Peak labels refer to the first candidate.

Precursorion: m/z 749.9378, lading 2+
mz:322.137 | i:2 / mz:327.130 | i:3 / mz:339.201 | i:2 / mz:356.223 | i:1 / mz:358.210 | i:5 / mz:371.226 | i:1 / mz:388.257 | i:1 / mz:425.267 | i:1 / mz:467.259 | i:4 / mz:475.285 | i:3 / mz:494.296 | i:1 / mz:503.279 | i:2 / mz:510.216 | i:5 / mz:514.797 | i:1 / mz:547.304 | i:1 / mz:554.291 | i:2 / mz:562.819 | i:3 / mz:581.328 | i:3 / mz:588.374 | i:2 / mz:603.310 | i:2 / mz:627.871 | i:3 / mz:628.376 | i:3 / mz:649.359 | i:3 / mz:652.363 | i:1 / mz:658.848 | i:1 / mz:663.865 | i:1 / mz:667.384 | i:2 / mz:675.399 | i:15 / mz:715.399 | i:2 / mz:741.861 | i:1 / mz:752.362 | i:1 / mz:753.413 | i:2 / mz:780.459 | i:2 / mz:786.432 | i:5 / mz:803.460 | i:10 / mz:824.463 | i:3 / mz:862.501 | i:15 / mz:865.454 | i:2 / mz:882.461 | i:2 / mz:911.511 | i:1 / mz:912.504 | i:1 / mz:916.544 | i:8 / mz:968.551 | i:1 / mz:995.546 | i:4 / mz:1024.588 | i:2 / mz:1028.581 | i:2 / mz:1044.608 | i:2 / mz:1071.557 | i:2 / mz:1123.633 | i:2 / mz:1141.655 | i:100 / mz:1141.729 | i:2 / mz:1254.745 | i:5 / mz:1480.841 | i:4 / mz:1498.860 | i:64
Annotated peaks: 339.201 is int(IPQ); 358.210 is b3; 371.226 is y3-NH3; 388.257 is y3; 467.259 is int(PQLQ); 475.285 is y4; 554.291 is int(PQLQS); 562.819 is y10-NH3 2+; 588.374 is y5; 627.871 is y11 2+; 628.376 is y11 2+ 13C; 667.384 is y12-H2O 2+; 675.399 is y6; 786.432 is y7-NH3; 803.460 is y7; 824.463 is b7; 911.511 is b8; 916.544 is y8; 1024.588 is b9; 1044.608 is y9; 1123.633 is y10-H2O; 1141.655 is y10; 1254.745 is y11; 1498.860 is prec
Possible identities:
* FPIPQLQSLSQLK, very strong, 99%
PTMs: none | Chemical formula: C70H115N17O19 | Calculated mass: 1497.8555 Da | Mass error: +3.7 ppm | Matched intensity: 77% | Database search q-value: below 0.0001 | Precursor neutral mass: 1497.861 Da

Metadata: Protein cleavage by trypsin. The measurements were made on timsTOF Pro.